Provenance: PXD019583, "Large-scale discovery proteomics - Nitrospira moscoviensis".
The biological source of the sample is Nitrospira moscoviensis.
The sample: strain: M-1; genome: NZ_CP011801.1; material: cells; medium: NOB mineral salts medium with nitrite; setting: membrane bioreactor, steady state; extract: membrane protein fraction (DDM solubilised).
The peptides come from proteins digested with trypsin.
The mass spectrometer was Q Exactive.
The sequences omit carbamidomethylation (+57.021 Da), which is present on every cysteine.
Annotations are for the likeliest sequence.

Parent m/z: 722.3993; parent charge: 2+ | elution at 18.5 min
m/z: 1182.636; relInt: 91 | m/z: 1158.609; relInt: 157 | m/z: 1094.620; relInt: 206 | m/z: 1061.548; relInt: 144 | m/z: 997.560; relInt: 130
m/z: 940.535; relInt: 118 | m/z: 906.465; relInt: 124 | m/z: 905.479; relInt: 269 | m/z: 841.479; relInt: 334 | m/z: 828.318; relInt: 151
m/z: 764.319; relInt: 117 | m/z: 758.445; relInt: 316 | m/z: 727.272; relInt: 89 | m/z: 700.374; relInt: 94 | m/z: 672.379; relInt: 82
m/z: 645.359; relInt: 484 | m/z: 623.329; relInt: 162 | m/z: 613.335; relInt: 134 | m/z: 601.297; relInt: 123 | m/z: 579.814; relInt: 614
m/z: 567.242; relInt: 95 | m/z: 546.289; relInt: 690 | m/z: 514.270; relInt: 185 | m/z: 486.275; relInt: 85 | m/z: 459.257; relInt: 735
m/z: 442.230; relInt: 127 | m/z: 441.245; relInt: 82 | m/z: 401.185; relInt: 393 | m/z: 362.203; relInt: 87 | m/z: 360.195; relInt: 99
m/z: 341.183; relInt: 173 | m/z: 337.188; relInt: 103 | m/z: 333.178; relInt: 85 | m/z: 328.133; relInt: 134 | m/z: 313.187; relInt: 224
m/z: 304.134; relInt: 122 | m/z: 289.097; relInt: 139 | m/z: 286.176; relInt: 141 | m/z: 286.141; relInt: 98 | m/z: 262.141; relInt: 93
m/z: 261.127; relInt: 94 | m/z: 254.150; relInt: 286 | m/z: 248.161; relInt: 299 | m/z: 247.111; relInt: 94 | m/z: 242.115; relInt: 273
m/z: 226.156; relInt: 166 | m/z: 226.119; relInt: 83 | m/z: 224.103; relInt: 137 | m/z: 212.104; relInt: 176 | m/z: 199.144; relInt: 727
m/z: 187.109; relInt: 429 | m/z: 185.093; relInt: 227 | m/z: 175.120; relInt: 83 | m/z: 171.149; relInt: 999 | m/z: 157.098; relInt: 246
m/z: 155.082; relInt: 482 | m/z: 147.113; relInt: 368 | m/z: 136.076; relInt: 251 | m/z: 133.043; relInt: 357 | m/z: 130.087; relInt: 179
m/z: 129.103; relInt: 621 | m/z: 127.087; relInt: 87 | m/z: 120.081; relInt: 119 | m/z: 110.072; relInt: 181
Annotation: y1 147.113, y2 248.161, y3 362.203, y4 459.257, y5 546.289, y6 645.359, y7 758.445, y8 905.479, y11++ 579.814, y12++ 623.329, b2 199.144, b3 286.176, y1-H2O 129.103, y1-NH3 130.087, y4-H2O 441.245, y4-NH3 442.230, y8-CH4SO 841.479, y11-CH4SO 1094.620, a2 171.149, int. PG-CO 127.087, int. PG 155.082, int. GV 157.098, int. SP 185.093, int. VS 187.109, int. PN 212.104, int. SPG-H2O 224.103, int. SPG 242.115, int. VM(+15.99) 247.111, int. PGV 254.150, int. M(+15.99)I 261.127, int. GVM(+15.99) 304.134, int. VSPG 341.183, int. VM(+15.99)I 360.195, int. PGVM(+15.99) 401.185, int. PGVM(+15.99)I 514.270, int. PGVM(+15.99)IV 613.335
Peptide call: VVSPGVM(+15.99)IVSPNTK, 0.99